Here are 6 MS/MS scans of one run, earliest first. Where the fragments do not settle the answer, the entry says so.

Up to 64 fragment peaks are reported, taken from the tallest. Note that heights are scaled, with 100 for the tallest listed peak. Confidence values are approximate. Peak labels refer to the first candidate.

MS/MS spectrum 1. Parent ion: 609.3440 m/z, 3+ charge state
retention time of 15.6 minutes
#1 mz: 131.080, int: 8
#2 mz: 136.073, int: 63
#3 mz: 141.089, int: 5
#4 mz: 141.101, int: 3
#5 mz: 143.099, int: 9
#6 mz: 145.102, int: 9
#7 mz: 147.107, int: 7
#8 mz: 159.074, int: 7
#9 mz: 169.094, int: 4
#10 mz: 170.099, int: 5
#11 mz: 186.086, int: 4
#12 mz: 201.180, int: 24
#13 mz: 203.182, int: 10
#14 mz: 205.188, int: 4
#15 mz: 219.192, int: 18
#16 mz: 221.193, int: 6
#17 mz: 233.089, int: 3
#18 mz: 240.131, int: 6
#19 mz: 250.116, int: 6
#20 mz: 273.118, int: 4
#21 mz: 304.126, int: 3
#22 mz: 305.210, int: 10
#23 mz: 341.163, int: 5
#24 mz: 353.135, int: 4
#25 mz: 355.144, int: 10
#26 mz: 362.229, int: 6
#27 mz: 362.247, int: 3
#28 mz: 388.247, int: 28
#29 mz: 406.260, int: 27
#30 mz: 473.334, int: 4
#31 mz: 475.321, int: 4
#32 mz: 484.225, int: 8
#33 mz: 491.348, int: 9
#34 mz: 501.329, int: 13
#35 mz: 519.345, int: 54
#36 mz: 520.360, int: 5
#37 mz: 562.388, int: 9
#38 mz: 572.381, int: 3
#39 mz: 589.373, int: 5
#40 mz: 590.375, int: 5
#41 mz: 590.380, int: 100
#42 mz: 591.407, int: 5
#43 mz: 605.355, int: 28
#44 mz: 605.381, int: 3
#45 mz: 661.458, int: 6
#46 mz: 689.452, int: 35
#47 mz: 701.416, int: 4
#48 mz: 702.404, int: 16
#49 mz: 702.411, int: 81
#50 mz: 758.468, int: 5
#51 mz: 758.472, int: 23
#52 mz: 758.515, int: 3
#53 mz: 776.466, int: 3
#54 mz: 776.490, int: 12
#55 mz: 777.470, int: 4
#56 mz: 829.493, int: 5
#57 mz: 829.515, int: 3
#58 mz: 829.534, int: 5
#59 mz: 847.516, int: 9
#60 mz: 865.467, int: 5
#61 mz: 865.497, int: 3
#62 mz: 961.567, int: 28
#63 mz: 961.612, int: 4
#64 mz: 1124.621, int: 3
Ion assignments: [(131.08, "int(SA-CO)"), (136.07, "imm Y"), (159.07, "int(SA)"), (186.09, "int(AN)"), (273.12, "int(SAN)"), (305.21, "whole tag"), (406.26, "b1"), (491.35, "a2"), (501.33, "b2-H2O"), (519.35, "b2"), (562.39, "a3"), (572.38, "b3-H2O"), (590.38, "b3"), (605.36, "y3"), (661.46, "a4"), (689.45, "b4"), (702.41, "y4"), (758.47, "b5-H2O"), (776.49, "b5"), (829.52, "b6-H2O"), (847.52, "b6"), (865.47, "y5"), (961.57, "b7"), (1124.62, "b8")]
First choice: (+304.21)-TLAVSANYPD(-18.01)GK(+304.21) (90%)
Calculated monoisotopic mass: 1825.0195 Da
Observed mass: 1825.010 Da

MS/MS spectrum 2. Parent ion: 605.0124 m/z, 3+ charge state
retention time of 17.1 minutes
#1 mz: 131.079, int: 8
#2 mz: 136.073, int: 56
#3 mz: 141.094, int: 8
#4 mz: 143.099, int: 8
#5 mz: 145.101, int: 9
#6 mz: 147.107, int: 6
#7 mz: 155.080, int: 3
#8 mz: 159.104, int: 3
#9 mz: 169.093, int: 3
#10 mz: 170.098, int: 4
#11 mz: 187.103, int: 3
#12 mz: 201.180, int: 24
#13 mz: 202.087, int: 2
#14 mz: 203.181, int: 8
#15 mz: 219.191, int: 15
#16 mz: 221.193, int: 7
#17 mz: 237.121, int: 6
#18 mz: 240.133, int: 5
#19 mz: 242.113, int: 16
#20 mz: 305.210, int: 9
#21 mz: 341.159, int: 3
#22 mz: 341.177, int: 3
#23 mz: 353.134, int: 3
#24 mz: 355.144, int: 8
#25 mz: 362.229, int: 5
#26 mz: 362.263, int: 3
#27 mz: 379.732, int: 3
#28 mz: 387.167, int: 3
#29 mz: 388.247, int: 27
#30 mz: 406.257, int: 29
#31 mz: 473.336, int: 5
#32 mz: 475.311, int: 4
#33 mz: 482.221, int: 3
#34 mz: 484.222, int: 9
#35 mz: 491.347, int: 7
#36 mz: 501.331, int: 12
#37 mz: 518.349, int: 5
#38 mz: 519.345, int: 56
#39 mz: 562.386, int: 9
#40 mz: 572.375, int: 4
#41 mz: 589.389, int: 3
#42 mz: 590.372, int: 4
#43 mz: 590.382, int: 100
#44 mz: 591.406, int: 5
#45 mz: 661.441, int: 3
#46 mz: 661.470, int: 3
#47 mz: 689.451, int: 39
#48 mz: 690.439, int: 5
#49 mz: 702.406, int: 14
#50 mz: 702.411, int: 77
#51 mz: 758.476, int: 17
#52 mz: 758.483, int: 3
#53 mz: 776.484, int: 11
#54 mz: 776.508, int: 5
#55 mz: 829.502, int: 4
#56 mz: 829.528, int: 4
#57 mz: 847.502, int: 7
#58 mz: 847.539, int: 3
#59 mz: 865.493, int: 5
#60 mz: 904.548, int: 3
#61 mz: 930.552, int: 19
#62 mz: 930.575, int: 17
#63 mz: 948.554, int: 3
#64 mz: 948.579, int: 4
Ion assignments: [(406.26, "b1"), (491.35, "a2"), (501.33, "b2-H2O"), (519.35, "b2"), (562.39, "a3"), (572.38, "b3-H2O"), (590.38, "b3"), (689.45, "b4"), (702.41, "y4"), (758.48, "b5-H2O"), (776.48, "b5"), (930.55, "b7-H2O")]
First choice: (+304.21)-TLAVSATYPD(-18.01)GK(+304.21) (85%)
Calculated monoisotopic mass: 1812.0243 Da
Observed mass: 1812.015 Da

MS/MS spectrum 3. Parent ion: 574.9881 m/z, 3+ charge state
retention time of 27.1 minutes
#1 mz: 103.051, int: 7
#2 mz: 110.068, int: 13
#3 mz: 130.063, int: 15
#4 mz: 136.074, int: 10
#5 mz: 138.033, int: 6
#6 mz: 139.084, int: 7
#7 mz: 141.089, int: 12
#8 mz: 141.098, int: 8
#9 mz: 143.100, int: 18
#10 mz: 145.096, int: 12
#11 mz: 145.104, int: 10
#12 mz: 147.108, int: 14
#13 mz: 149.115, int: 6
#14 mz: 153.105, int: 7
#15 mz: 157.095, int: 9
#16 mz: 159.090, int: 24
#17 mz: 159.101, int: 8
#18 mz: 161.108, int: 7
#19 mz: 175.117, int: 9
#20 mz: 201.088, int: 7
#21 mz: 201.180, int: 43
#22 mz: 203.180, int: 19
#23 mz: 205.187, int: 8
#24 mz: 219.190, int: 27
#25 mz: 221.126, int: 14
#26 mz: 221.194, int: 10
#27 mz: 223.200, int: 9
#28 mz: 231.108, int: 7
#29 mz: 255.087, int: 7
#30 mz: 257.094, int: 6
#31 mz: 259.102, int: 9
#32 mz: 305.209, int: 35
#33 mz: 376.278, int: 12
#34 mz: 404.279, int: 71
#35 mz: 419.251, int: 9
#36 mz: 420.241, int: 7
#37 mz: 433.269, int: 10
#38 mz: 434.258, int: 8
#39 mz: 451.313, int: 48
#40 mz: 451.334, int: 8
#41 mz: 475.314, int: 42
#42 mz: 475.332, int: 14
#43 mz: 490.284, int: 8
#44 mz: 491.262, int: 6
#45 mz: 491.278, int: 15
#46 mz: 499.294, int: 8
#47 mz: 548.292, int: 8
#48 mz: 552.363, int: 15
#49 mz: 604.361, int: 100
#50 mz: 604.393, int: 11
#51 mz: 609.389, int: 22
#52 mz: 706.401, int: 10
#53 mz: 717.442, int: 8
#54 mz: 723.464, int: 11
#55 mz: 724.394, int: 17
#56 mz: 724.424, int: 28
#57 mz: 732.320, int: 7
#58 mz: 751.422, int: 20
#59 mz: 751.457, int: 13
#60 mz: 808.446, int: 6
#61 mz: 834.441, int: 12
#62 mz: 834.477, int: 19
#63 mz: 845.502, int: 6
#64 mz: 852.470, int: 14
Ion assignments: [(305.21, "whole tag"), (376.28, "a1"), (404.28, "b1"), (451.31, "y1"), (475.31, "b2"), (552.36, "y2"), (604.36, "b3"), (609.39, "y3"), (706.40, "y4-NH3"), (751.42, "b4"), (834.48, "b5-H2O"), (852.47, "b5")]
First choice: (+304.21)-VAEFTFNGTK(+304.21) picked at isotope +1 (65%); or (+304.21)-VAEFTFN(+0.98)GTK(+304.21) (30%)
Observed mass: 1721.942 Da (M+1 peak)

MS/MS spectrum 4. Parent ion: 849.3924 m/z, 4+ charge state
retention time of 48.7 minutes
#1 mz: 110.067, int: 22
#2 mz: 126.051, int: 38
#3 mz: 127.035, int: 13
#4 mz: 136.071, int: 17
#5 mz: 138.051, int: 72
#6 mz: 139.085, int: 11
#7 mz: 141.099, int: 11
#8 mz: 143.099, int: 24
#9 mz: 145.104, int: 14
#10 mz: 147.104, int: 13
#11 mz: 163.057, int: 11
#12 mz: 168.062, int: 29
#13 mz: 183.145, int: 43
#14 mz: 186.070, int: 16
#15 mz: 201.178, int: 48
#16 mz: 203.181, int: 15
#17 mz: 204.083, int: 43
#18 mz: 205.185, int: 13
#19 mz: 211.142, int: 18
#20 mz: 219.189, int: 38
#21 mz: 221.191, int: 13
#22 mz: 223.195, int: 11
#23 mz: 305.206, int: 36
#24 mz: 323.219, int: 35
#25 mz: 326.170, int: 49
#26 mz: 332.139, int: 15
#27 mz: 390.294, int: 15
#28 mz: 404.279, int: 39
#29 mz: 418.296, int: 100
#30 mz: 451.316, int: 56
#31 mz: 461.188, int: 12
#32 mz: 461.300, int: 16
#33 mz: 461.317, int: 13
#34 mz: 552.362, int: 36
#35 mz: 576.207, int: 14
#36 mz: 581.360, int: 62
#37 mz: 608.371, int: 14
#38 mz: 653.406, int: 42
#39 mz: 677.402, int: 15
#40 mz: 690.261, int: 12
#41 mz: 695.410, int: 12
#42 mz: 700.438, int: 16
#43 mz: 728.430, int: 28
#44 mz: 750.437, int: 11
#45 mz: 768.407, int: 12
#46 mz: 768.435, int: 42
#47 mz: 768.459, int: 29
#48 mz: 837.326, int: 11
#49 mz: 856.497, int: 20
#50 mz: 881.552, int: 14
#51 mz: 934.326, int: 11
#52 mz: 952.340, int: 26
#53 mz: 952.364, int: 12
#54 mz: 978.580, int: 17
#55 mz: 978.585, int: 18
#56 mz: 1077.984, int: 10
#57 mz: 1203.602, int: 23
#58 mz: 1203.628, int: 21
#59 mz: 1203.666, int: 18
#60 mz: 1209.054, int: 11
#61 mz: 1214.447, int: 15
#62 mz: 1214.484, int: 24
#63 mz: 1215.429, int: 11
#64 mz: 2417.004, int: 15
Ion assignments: [(326.17, "int(DPL)"), (390.29, "a1"), (418.30, "b1"), (451.32, "y1"), (552.36, "y2"), (576.21, "int(PD(-18.01)HED)"), (581.36, "b2"), (653.41, "y3"), (700.44, "a3"), (728.43, "b3"), (750.44, "y4-H2O"), (768.44, "y4"), (856.50, "b4"), (978.58, "y6"), (1077.98, "b15++"), (1203.60, "b7"), (2417.00, "b17")]
First choice: (+304.21)-LYFQTMDPD(-18.01)HEDNFDFDPLDTTK(+304.21) (20%); or (+304.21)-LYFQTMDPDHED(-18.01)NFDFDPLDTTK(+304.21) (20%); or (+304.21)-LYFQTMDPDHEDNFD(-18.01)FDPLDTTK(+304.21) (20%); or (+304.21)-LYFQTMDPDHEDNFDFD(-18.01)PLDTTK(+304.21) (15%)
Observed mass: 3393.540 Da

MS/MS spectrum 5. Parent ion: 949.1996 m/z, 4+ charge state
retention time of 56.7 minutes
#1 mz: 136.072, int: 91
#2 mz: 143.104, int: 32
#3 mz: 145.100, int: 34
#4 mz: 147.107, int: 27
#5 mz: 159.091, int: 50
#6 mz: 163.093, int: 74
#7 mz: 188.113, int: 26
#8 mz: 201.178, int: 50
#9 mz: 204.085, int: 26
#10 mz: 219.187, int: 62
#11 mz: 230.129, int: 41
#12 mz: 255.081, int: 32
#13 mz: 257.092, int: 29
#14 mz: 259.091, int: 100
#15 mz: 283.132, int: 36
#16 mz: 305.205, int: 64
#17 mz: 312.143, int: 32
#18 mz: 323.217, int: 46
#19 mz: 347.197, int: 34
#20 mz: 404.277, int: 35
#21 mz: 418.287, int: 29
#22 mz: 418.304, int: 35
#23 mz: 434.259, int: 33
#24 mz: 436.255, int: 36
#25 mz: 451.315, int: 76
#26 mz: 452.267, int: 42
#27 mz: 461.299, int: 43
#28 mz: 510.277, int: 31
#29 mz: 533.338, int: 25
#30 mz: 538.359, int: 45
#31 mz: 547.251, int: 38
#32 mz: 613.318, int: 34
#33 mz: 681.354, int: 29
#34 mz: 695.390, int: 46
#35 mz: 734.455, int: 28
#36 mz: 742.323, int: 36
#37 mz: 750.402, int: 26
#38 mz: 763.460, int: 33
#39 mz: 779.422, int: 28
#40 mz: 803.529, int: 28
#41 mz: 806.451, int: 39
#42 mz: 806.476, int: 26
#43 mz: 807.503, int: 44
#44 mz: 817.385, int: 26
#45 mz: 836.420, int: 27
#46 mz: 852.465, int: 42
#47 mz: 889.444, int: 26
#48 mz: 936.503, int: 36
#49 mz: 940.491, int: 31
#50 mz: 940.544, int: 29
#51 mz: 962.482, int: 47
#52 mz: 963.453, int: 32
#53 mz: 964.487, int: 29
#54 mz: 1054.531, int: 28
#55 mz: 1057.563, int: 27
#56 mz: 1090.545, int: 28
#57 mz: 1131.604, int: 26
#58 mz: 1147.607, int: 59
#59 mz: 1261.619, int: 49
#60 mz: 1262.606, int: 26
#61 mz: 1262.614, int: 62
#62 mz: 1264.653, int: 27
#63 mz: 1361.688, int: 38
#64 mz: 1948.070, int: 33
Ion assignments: [(434.26, "b1"), (451.32, "y1"), (538.36, "y2"), (940.49, "y6"), (963.45, "b6"), (1262.61, "b9"), (1361.69, "b10")]
First choice: (+304.21)-EVEDGELADVAAVSAGN(+0.98)NYEVGNMIAEAMSK(+304.21) picked at isotope +1 (10%); or (+304.21)-EVEDGELADVAAVSAGNN(+0.98)YEVGNMIAEAMSK(+304.21) picked at isotope +1 (10%); or (+304.21)-EVEDGELADVAAVSAGN(+0.98)NYEVGN(+0.98)MIAEAMSK(+304.21) (10%); or (+304.21)-EVEDGELADVAAVSAGNN(+0.98)YEVGN(+0.98)MIAEAMSK(+304.21) (10%)
Observed mass: 3792.769 Da (M+1 peak)

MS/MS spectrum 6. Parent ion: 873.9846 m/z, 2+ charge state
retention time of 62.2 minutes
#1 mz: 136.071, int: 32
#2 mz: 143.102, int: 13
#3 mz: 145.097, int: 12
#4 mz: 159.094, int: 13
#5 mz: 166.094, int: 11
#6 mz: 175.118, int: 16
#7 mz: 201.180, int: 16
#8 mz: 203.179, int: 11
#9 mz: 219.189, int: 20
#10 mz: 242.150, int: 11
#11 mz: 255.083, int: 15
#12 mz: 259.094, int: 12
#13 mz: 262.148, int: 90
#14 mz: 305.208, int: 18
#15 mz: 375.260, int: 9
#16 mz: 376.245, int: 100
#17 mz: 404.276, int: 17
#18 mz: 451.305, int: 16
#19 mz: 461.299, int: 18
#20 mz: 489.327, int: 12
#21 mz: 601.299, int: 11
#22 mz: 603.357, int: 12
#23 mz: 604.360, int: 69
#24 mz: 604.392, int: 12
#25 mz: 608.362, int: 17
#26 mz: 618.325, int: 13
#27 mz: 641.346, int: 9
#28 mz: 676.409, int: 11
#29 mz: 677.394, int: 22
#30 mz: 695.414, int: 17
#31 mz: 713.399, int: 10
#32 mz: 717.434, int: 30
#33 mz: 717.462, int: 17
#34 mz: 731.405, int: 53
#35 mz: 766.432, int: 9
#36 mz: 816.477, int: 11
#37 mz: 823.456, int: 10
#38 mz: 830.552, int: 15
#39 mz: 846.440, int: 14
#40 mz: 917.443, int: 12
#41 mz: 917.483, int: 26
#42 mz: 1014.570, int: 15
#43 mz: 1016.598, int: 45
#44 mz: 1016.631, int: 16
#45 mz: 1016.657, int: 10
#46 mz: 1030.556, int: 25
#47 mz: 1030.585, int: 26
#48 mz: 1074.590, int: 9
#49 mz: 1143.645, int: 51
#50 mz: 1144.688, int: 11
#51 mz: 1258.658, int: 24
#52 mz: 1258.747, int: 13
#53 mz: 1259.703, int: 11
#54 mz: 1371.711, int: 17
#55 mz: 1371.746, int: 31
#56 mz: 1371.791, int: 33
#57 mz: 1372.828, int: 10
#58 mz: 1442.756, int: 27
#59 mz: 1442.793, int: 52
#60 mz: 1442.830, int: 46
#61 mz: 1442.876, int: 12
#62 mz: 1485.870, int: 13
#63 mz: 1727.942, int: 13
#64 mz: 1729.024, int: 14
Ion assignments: [(175.12, "y1"), (242.15, "int(LQ)"), (262.15, "y2"), (376.25, "b1"), (489.33, "b2"), (601.30, "y5-NH3"), (604.36, "b3"), (618.33, "y5"), (713.40, "y6-H2O"), (717.43, "b4"), (731.41, "y6"), (846.44, "y7"), (917.48, "y8"), (1016.60, "b7"), (1030.56, "y9"), (1143.65, "y10"), (1258.66, "y11"), (1371.75, "y12"), (1485.87, "b11")]
First choice: (+304.21)-ALDILADILQN(+0.98)SR (80%); or (+304.21)-ALDILADILQ(+0.98)NSR (15%)
Observed mass: 1745.955 Da

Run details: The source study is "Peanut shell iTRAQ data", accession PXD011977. This one is from Arachis hypogaea. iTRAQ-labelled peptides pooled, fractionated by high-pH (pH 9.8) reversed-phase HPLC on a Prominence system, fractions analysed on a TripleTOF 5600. Sample details: run type: fraction series; material: shell; extract: high-pH reversed-phase peptide fraction; itraq channels: mixed treatment conditions. Enzyme: trypsin. These spectra were measured on TripleTOF 5600.